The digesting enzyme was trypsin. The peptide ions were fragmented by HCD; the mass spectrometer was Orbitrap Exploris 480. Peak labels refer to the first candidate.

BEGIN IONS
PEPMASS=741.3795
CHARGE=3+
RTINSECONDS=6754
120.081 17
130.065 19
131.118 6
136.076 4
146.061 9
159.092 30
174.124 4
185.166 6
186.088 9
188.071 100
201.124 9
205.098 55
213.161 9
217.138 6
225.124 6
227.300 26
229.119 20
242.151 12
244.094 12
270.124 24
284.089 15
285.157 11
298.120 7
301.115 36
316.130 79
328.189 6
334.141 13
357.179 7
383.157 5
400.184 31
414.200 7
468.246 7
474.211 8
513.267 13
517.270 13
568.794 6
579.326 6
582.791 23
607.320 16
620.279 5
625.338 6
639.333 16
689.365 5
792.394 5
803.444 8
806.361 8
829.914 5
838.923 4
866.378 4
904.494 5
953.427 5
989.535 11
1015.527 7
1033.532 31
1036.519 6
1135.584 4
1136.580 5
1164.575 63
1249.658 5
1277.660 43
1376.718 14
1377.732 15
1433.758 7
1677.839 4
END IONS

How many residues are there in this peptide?
It has 19 residues.

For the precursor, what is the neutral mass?
The value is 2221.117 Da, the product of (m/z − 1.00728) and 3.

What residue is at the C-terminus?
Tryptophan, i.e. W.

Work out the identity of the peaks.
mz,ion
159.092,immonium W
185.166,IV-CO internal
186.088,GQ internal
201.124,VT internal
205.098,y1
213.161,IV internal
225.124,b2-NH3
229.119,VE internal
242.151,b2
244.094,QD internal
285.157,VGQ internal
301.115,GQD internal
316.130,y2-H2O
328.189,DLV internal
334.141,y2
357.179,QVE internal
400.184,VGQD internal
414.200,GQDL internal
517.270,b9(2+)
579.326,a5
582.791,b10(2+)
607.320,b5
639.333,b11(2+)
803.444,b7
829.914,b15-H2O(2+)
838.923,b15(2+)
904.494,b8
1015.527,b9-H2O
1033.532,b9
1136.580,a10
1164.575,b10
1249.658,a11
1277.660,b11
1376.718,b12
1377.732,b12 iso1
1433.758,b13

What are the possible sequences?
  LQVEHPVTEMIVGQDLVEW (very high, 99%)